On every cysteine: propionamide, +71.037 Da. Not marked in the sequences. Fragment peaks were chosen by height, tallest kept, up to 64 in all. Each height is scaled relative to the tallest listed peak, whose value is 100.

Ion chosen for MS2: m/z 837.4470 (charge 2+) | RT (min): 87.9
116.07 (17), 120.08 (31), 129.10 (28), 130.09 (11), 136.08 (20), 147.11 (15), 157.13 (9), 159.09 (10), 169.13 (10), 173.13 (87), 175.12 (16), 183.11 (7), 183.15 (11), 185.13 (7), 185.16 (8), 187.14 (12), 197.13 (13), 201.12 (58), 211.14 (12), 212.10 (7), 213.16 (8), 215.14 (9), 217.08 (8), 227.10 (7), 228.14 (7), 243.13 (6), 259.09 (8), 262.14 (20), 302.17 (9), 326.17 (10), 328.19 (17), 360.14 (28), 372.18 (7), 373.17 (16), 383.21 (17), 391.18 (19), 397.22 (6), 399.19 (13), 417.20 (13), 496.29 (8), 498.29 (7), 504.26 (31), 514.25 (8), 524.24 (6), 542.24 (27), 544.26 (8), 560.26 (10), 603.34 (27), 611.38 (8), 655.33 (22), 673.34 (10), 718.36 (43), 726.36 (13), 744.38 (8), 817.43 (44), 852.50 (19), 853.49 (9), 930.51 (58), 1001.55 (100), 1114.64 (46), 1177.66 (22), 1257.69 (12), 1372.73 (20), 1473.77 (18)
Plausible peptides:
1. SLTDE[Methyl]LALVDVLEDK, probability 90%
Modified residues: methylation on E5; Error: +1.4 ppm; Share of listed intensity explained: 77%; Bonds covered: 13 of 14; Residues whose order the peaks leave open: S1-L2
Identified fragments: [(147.11, "y1"), (262.14, "y2"), (391.18, "y3"), (504.26, "y4"), (603.34, "y5"), (718.36, "y6"), (817.43, "y7"), (930.51, "y8"), (1001.55, "y9"), (1114.64, "y10"), (1257.69, "y11"), (1372.73, "y12"), (1473.77, "y13"), (201.12, "b2"), (302.17, "b3"), (417.20, "b4"), (560.26, "b5"), (673.34, "b6"), (744.38, "b7"), (129.10, "y1-H2O"), (130.09, "y1-NH3"), (373.17, "y3-H2O"), (183.11, "b2-H2O"), (399.19, "b4-H2O"), (542.24, "b5-H2O"), (655.33, "b6-H2O"), (726.36, "b7-H2O"), (173.13, "a2"), (157.13, "int. LA-CO"), (185.13, "int. LA"), (185.16, "int. LV-CO"), (187.14, "int. LT-CO"), (197.13, "int. LT-H2O"), (213.16, "int. LV"), (215.14, "int. LT"), (217.08, "int. TD"), (243.13, "int. LE"), (259.09, "int. DE[Methyl]"), (328.19, "int. E[Methyl]LA"), (360.14, "int. TDE[Methyl]")]

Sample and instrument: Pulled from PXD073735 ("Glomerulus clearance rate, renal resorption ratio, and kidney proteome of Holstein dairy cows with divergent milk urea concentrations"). The sample was obtained from Bos taurus. Sample conditions: strain: German Holstein; material: kidney cortex and medulla; medium: total mixed ration, 15% crude protein. Proteins were digested with trypsin. Spectrometer: Q Exactive HF.